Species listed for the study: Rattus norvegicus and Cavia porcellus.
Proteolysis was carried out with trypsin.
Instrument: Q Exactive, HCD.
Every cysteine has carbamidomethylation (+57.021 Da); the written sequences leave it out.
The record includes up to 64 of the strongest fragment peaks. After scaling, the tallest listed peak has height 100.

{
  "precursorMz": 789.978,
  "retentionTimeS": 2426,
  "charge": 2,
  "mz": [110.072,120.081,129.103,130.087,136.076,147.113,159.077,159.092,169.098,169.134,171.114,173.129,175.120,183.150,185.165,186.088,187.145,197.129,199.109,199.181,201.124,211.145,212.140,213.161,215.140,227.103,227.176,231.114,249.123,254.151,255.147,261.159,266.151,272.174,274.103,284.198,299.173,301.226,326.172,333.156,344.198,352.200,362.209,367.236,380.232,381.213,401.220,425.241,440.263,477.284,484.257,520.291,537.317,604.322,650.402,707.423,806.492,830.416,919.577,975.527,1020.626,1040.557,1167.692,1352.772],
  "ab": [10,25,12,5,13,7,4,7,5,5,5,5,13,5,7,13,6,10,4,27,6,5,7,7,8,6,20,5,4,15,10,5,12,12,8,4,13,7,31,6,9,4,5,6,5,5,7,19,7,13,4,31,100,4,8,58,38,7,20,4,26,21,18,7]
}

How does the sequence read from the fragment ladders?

The precursor has m/z 789.978 and charge 2+, which gives a neutral mass of 1577.941 Da.

The y series is read from the C-terminus and starts from water plus a proton (19.018):
y1 175.120: +156.102 = R
y2 272.174: +97.054 = P
y4 440.263: +168.089 = a mass that would fit A + P
y5 537.317: +97.054 = P
y6 650.402: +113.085 = L/I
y7 707.423: +57.021 = G
y8 806.492: +99.069 = V
y9 919.577: +113.085 = L/I
y10 1020.626: +101.049 = T
y11 1167.692: +147.066 = F
y13 1352.772: +185.080 = a mass that would fit A + N, or G + Q
Difference between MH+ and the last y ion: 226.18 = a mass that would fit L/I + L/I

b-ion ladder, read starting at the N-terminus, from a single proton (1.007):
b2 227.176: +226.169 = a mass that would fit L/I + L/I
b3 284.198: +57.022 = G

The complement of y 1167.692 lies 128.07 from b 284.198: Q

So far the sequence reads [gap 226.169]GQFTLVGLP[gap 168.089]PR, with masses in place of the unread parts. Any L could be I.

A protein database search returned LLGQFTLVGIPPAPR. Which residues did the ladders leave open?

LL weighs 226.168, for the gap of 226.169.
PA weighs 168.090, for the gap of 168.089.
Calculated mass 1577.929 Da; observed 1577.941 Da.

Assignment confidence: very strong, 99%
Peak annotations: 175.120 -> y1 | 272.174 -> y2 | 440.263 -> y4 | 537.317 -> y5 | 650.402 -> y6 | 707.423 -> y7 | 806.492 -> y8 | 919.577 -> y9 | 1020.626 -> y10 | 1167.692 -> y11 | 1352.772 -> y13 | 227.176 -> b2 | 284.198 -> b3 | 255.147 -> y2-NH3 | 520.291 -> y5-NH3 | 199.181 -> a2 | 169.098 -> PA internal | 171.114 -> LG internal | 183.150 -> IP-CO internal | 185.165 -> LV-CO internal | 186.088 -> GQ internal | 187.145 -> TL-CO internal | 197.129 -> TL-H2O internal | 211.145 -> IP internal | 213.161 -> LV internal | 215.140 -> TL internal | 231.114 -> FT-H2O internal | 249.123 -> FT internal | 266.151 -> PPA internal | 299.173 -> LGQ internal | 333.156 -> GQF internal | 344.198 -> FTL-H2O internal | 362.209 -> FTL internal | 367.236 -> VGIP internal | 120.081 -> imm F